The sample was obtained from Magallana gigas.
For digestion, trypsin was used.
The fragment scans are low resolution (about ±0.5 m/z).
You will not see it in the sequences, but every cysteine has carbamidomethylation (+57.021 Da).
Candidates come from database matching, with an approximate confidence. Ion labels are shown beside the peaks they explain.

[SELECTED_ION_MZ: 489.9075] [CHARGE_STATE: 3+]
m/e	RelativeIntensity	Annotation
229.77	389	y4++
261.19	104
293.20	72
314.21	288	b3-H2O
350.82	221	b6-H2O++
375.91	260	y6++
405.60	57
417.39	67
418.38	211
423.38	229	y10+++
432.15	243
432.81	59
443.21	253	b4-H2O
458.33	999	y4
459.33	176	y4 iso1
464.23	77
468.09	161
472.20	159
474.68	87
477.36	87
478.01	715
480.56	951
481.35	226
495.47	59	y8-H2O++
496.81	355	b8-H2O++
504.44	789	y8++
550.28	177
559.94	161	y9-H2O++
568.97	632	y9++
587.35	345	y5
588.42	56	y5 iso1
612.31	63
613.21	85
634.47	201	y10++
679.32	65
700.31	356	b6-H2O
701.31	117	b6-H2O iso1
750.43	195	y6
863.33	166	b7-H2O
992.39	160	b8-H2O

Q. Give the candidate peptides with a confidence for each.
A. EAMEKEYEPLTK
Conf.: near certain
Close rivals: none in contention

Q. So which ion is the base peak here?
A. m/z 458.33 corresponds to y4, i.e. the last 4 residues (PLTK), charge 1+.

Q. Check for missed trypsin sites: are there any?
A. The sequence shows 1: after K5.

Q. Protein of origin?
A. Endoplasmin (CGI_10025730, K1QX26), residues 896 to 907; the same sequence is also encoded elsewhere (other genes: 2).